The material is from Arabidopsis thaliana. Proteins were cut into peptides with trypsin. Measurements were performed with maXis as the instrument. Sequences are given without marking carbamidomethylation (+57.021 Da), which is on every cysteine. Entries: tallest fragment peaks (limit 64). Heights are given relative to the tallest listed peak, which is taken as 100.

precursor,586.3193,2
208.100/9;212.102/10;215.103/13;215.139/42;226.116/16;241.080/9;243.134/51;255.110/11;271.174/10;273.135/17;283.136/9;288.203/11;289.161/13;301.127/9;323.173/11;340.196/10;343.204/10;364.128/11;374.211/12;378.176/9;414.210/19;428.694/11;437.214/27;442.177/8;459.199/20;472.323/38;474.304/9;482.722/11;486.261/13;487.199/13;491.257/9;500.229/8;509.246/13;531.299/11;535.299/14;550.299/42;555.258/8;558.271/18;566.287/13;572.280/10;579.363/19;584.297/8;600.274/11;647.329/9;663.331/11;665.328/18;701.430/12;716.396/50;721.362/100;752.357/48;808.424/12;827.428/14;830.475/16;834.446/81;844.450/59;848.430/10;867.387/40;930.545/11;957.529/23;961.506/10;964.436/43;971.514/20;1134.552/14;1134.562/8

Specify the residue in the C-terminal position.
It is arginine (R).

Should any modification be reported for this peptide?
No, none to report.

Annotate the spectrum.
{"288.203": "y2 +LR", "472.323": "y4 +AI", "716.396": "y6 +ED", "844.450": "y7 +Q", "957.529": "y8 +L", "215.103": "b2 +DV", "271.174": "y2-NH3", "827.428": "y7-NH3", "414.210": "y7-NH3++"}

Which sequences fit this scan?
DVLQEDAILR, probability 0.99

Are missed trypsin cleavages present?
Count: 0.

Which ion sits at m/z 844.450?
Ion: y7. m/z: 844.450. Corresponds to the last 7 residues (QEDAILR), charge 1+.

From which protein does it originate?
Translation initiation factor eIF2B subunit epsilon (At2g34970, O64760), residues 675 to 684; the same sequence is also encoded elsewhere (other genes: 2).